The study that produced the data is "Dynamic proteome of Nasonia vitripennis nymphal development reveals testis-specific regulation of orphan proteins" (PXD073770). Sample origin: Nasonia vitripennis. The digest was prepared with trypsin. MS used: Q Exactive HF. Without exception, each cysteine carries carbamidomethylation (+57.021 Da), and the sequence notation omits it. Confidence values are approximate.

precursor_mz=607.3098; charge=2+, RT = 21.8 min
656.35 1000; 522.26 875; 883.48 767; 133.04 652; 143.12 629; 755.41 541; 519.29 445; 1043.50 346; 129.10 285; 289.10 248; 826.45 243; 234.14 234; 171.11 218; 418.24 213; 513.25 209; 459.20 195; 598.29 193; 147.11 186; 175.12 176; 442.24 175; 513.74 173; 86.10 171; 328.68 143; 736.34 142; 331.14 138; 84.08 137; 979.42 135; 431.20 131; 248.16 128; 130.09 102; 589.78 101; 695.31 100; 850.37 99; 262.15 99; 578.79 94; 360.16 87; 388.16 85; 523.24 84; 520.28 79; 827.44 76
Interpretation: GLCGAVHTGVSR (confidence 99%)
Mods: only the fixed ones
Formula: C49H84N18O16S
Calculated mass: 1212.6033 Da
Matched intensity: 76%
From protein: ATP synthase subunit gamma (100115633, A0A7M6UG97)
Position in protein: 99-110
Species: Nasonia vitripennis
Observed mass: 1212.605 Da
Stretches of unproven order: G9-V10
Fragment annotation:
86.10  imm. L/I
133.04  imm. C(cam)
143.12  a2
171.11  b2
175.12  y1
262.15  y2
289.10  internal-CGA
328.68  y6++
331.14  b3
418.24  y4
442.24  y9++
459.20  b5
513.25  y10-H2O++
513.74  y10-NH3++
519.29  y5
522.26  y10++
578.79  y11++
656.35  y6
755.41  y7
826.45  y8
883.48  y9
1043.50  y10